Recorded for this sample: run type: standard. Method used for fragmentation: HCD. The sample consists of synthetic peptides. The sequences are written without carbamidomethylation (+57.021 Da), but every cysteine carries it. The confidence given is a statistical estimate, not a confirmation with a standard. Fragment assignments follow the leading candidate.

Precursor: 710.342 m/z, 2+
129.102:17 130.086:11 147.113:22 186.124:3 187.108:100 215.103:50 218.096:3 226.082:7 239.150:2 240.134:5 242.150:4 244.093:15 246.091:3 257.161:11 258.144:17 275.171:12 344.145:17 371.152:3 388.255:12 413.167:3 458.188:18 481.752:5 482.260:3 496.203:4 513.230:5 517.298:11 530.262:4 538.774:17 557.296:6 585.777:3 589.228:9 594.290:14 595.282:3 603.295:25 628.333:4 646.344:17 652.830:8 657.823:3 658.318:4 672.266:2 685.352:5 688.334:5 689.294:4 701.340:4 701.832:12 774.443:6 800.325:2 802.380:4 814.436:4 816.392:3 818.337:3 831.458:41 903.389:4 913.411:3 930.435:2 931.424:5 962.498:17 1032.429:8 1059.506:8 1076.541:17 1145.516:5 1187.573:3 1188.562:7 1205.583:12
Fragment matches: 129.102 y1-H2O | 130.086 y1-NH3 | 147.113 y1 | 186.124 GK internal | 187.108 a2 | 215.103 b2 | 218.096 NM-CO internal | 226.082 EN-H2O internal | 242.150 LQ internal | 244.093 EN internal | 246.091 NM internal | 257.161 y2-H2O | 258.144 y2-NH3 | 275.171 y2 | 344.145 b3 | 388.255 y3 | 458.188 b4 | 481.752 y8^2+ | 517.298 y4 | 530.262 y9-NH3^2+ | 538.774 y9^2+ | 589.228 b5 | 594.290 y10-H2O^2+ | 603.295 y10^2+ | 628.333 y5-H2O | 646.344 y5 | 652.830 y11^2+ | 701.340 p-H2O^2+ | 701.832 p-NH3^2+ | 814.436 y7-NH3 | 831.458 y7 | 903.389 b8 | 962.498 y8 | 1032.429 b9 | 1059.506 y9-NH3 | 1076.541 y9 | 1145.516 b10 | 1187.573 y10-H2O | 1188.562 y10-NH3 | 1205.583 y10
Match: DVENMGKEELQK 99%
Modifications: none
Formula: C58H98N16O23S
Monoisotopic mass: 1418.6711 Da
Matched intensity: 87%
Backbone bonds with an ion: 10 of 11
Neutral mass: 1418.669 Da
Order not fixed by the main ion series: G6-K7